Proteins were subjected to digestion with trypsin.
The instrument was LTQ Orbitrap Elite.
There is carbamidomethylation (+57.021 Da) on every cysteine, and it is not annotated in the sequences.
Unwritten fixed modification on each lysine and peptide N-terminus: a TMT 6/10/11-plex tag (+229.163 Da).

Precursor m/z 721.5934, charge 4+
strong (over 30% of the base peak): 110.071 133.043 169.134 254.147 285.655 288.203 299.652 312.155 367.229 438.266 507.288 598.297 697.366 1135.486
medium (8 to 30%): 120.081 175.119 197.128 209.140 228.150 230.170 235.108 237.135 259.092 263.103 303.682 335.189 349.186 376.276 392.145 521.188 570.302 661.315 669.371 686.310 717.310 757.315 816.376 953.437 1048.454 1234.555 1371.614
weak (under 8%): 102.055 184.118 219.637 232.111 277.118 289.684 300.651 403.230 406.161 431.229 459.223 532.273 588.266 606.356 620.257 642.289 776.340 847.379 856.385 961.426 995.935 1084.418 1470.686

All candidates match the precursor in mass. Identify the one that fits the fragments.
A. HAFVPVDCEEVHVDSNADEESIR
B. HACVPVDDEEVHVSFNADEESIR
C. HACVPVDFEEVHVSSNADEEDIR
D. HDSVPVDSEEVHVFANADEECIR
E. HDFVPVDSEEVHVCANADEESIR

C fits best. In terms of matched b and y ions, the counts are 11 for A, 12 for B, 23 for C, 5 for D and 4 for E.

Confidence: 99%
Peak annotations:
- 102.06: imm. E
- 110.07: imm. H
- 120.08: imm. F
- 133.04: imm. C(cam)
- 169.13: internal-VP-CO
- 175.12: y(1)
- 184.12: b(1)^2
- 197.13: internal-VP
- 209.14: internal-VH-CO
- 219.64: b(2)^2
- 230.17: tag ion
- 235.11: internal-DF-CO
- 237.14: internal-VH
- 259.09: internal-EE
- 263.10: internal-DF
- 277.12: internal-FE
- 288.20: y(2)
- 299.65: b(3)^2
- 312.16: internal-PVD
- 349.19: b(4)^2
- 367.23: b(1)
- 392.15: internal-DFE
- 403.23: y(3)
- 406.16: internal-FEE
- 438.27: b(2)
- 459.22: internal-PVDF
- 521.19: internal-DFEE
- 532.27: y(4)
- 570.30: a(3)
- 588.27: internal-PVDFE
- 598.30: b(3)
- 661.32: y(5)
- 669.37: a(4)
- 686.31: y(12)^2
- 697.37: b(4)
- 717.31: internal-PVDFEE
- 776.34: y(6)
- 847.38: y(7)
- 961.43: y(8)
- 995.94: y(17)^2
- 1048.45: y(9)
- 1135.49: y(10)
- 1234.56: y(11)
- 1371.61: y(12)
- 1470.69: y(13)